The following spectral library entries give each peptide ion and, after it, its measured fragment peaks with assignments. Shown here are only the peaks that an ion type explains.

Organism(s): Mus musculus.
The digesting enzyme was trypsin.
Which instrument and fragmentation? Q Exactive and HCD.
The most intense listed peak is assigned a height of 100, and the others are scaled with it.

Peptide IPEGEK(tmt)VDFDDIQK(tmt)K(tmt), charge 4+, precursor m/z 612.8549
m/z 102.056 intensiteit 8 <Imm-E>; m/z 120.081 intensiteit 10 <Imm-F>; m/z 183.149 intensiteit 11 <a2>; m/z 211.144 intensiteit 8 <b2>; m/z 230.170 intensiteit 100 <intact tag>; m/z 284.124 intensiteit 8 <PEG internal>; m/z 367.271 intensiteit 9 <y2 2+>; m/z 376.276 intensiteit 34 <y1>; m/z 413.167 intensiteit 6 <PEGE internal>; m/z 431.300 intensiteit 13 <y3 2+>
m/z 487.842 intensiteit 75 <y4 2+>; m/z 544.329 intensiteit 16 <GEK(tmt) internal>; m/z 545.357 intensiteit 45 <y5 2+>; m/z 572.361 intensiteit 8 <K(tmt)VD internal>; m/z 584.583 intensiteit 5 <y14 4+>; m/z 602.869 intensiteit 19 <y6 2+>; m/z 641.722 intensiteit 13 <y10 3+>; m/z 673.372 intensiteit 14 <EGEK(tmt) internal>; m/z 676.403 intensiteit 45 <y7 2+>; m/z 703.743 intensiteit 39 <y12 3+>
m/z 733.917 intensiteit 28 <y8 2+>; m/z 746.758 intensiteit 21 <y13 3+>; m/z 779.109 intensiteit 9 <y14 3+>; m/z 783.449 intensiteit 7 <y9 2+>
Estimated probability: 99%

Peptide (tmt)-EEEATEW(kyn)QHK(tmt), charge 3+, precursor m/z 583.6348
m/z 101.072 intensiteit 6 <Imm-Q>; m/z 102.055 intensiteit 17 <Imm-E>; m/z 110.072 intensiteit 42 <Imm-H>; m/z 203.103 intensiteit 4 <TE-CO internal>; m/z 230.170 intensiteit 77 <intact tag>; m/z 231.098 intensiteit 6 <TE internal>; m/z 257.171 intensiteit 32 <y2 2+>; m/z 312.686 intensiteit 9 <y3-NH3 2+>; m/z 331.218 intensiteit 7 <a1>; m/z 359.213 intensiteit 17 <b1>
m/z 359.249 intensiteit 3 <y1-NH3>; m/z 376.276 intensiteit 100 <y1>; m/z 460.263 intensiteit 5 <a2>; m/z 488.256 intensiteit 28 <b2>; m/z 495.323 intensiteit 5 <y2-H2O>; m/z 513.335 intensiteit 63 <y2>; m/z 589.304 intensiteit 9 <a3>; m/z 617.298 intensiteit 58 <b3>; m/z 623.384 intensiteit 10 <y3-H2O>; m/z 624.367 intensiteit 18 <y3-NH3>
m/z 641.394 intensiteit 6 <y3>; m/z 660.339 intensiteit 6 <a4>; m/z 688.336 intensiteit 39 <b4>; m/z 761.390 intensiteit 7 <a5>; m/z 771.373 intensiteit 20 <b5-H2O>; m/z 789.384 intensiteit 20 <b5>; m/z 890.433 intensiteit 5 <a6>; m/z 918.427 intensiteit 13 <b6>; m/z 1108.497 intensiteit 4 <b7>
Estimated probability: 90%

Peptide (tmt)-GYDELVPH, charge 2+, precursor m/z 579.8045
m/z 110.072 intensiteit 42 <Imm-H>; m/z 138.066 intensiteit 3 <y1-H2O>; m/z 156.077 intensiteit 81 <y1>; m/z 230.171 intensiteit 15 <intact tag>; m/z 235.119 intensiteit 100 <y2-H2O>; m/z 253.130 intensiteit 39 <y2>; m/z 287.192 intensiteit 4 <b1>; m/z 422.260 intensiteit 3 <a2>; m/z 450.256 intensiteit 4 <b2>; m/z 565.283 intensiteit 43 <b3>
m/z 666.329 intensiteit 10 <a4>; m/z 694.325 intensiteit 60 <b4>; m/z 779.415 intensiteit 13 <a5>; m/z 807.409 intensiteit 28 <b5>; m/z 878.483 intensiteit 4 <a6>; m/z 906.480 intensiteit 4 <b6>
Estimated probability: 99%

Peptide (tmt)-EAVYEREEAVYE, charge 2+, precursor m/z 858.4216
m/z 102.055 intensiteit 13 <Imm-E>; m/z 136.076 intensiteit 68 <Imm-Y>; m/z 148.060 intensiteit 7 <y1>; m/z 230.170 intensiteit 100 <intact tag>; m/z 259.092 intensiteit 7 <EE internal>; m/z 293.114 intensiteit 9 <y2-H2O>; m/z 311.124 intensiteit 25 <y2>; m/z 331.218 intensiteit 36 <a1>; m/z 359.213 intensiteit 47 <b1>; m/z 402.254 intensiteit 12 <a2>
m/z 430.250 intensiteit 44 <b2>; m/z 489.268 intensiteit 9 <b6 2+>; m/z 489.767 intensiteit 9 <b6 2+ isotope>; m/z 501.323 intensiteit 11 <a3>; m/z 529.318 intensiteit 49 <b3>; m/z 545.274 intensiteit 12 <b7-NH3 2+>; m/z 553.786 intensiteit 9 <b7 2+>; m/z 618.308 intensiteit 50 <b8 2+>; m/z 653.828 intensiteit 28 <b9 2+>; m/z 654.328 intensiteit 32 <b9 2+ isotope>
m/z 692.381 intensiteit 27 <b4>; m/z 703.361 intensiteit 23 <b10 2+>; m/z 821.426 intensiteit 24 <b5>; m/z 877.407 intensiteit 7 <y7-H2O>; m/z 895.416 intensiteit 12 <y7>; m/z 960.499 intensiteit 20 <b6-NH3>; m/z 1089.541 intensiteit 9 <b7-NH3>; m/z 1187.520 intensiteit 8 <y9>; m/z 1286.588 intensiteit 8 <y10>; m/z 1289.621 intensiteit 6 <b9-NH3>
m/z 1306.650 intensiteit 9 <b9>; m/z 1357.630 intensiteit 12 <y11>
Estimated probability: 99%